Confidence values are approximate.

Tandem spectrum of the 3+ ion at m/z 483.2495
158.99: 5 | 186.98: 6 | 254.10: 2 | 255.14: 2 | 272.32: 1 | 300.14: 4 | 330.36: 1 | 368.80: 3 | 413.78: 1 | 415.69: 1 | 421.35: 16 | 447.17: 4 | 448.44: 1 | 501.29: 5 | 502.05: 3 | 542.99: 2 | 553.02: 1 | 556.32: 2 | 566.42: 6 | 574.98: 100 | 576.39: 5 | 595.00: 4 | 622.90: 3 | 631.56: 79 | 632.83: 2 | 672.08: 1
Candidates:
- DAIFKLNAQYHQ, probable
Calculated monoisotopic mass: 1446.7256 Da; Bond coverage: 2 of 11; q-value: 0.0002; Source protein: Aspartate aminotransferase, cytoplasmic (aat2, O42652); Protein positions: 15-26; Protein's organism: Schizosaccharomyces pombe
Fragment ions: 158.99: a2 | 186.98: b2 | 300.14: b3 | 421.35: y10^3+ | 574.98: y9^2+ | 631.56: y10^2+

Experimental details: Derived from Schizosaccharomyces pombe OY26. Protein digestion was performed with Asp-N. MS2 spectra: CID, acquired on LTQ Orbitrap Elite. Fragment tolerance: 0.5 m/z.